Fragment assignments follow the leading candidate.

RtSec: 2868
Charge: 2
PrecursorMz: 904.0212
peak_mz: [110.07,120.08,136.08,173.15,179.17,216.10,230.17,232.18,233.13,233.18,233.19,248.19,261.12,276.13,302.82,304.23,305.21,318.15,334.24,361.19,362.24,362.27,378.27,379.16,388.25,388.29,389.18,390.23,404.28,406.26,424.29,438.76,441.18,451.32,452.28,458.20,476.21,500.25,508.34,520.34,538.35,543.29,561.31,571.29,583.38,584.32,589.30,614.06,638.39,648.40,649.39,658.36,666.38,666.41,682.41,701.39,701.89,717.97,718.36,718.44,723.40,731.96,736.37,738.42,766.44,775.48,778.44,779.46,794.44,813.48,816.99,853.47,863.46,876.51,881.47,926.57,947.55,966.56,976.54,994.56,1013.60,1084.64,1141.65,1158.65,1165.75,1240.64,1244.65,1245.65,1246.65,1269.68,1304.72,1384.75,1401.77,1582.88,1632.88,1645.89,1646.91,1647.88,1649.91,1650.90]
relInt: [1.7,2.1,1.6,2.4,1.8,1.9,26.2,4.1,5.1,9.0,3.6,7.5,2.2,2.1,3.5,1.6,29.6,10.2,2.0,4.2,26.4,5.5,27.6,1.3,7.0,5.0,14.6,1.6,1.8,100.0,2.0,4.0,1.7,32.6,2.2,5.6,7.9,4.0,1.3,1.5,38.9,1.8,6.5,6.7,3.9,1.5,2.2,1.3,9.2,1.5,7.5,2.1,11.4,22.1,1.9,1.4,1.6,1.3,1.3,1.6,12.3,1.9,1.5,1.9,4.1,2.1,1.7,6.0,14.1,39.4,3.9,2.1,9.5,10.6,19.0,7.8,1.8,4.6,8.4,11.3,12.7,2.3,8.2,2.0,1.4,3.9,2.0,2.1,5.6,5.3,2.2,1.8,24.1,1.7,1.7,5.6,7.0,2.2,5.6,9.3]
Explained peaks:
- 451.32: y1
- 538.35: y2
- 666.41: y3
- 813.48: y4
- 926.57: y5
- 1013.60: y6
- 1084.64: y7
- 1141.65: y8
- 1304.72: y9
- 1401.77: y10
- 701.39: y10^2+
- 406.26: b1
- 666.38: b3
- 723.40: b4
- 794.44: b5
- 881.47: b6
- 994.56: b7
- 1269.68: b9
- 520.34: y2-18
- 648.40: y3-18
- 649.39: y3-17
- 1384.75: y10-17
- 863.46: b6-18
- 976.54: b7-18
- 378.27: a1
- 638.39: a3
- 766.44: a5
- 853.47: a6
- 966.56: a7
- 216.10: internal QS
- 233.13: internal PY-28
- 261.12: internal PY
- 276.13: internal FQ
- 318.15: internal PYG
- 379.16: internal YGAS
- 389.18: internal PYGA
- 476.21: internal PYGAS
- 589.30: internal PYGASI
- 120.08: imm F
- 136.08: imm Y
- 305.21: cleaved tag
- 701.89: y10^2+ iso1
Peptide: [TMTpro]-TPYGASIFQSK[TMTpro] (0.99)
PTMs: a TMTpro tag on the N-terminus and a TMTpro tag on K11 | Molecular formula: C71[13C]14H133N15[15N]4O23 | Explained intensity: 68% | Backbone bonds with an ion: 10 of 10 | Measured neutral mass: 1806.028 Da | Order not shown by the fragments: none

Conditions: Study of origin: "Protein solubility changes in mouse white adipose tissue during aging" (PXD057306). Sampled organism(s): Mus musculus. Tissue fractions run on short SDS gels, in-gel trypsin digestion, 18-plex TMT labeling, pooling, basic pH reverse phase fractionation; nano C18 90 min gradient, Q Exactive HF data-dependent HCD MS/MS. Conditions of this sample: run type: fraction series; material: white adipose tissue; fraction: basic pH reverse phase fraction 40. Cleaved with trypsin. The fragmentation method was HCD, and the measurements were made on Q Exactive HF.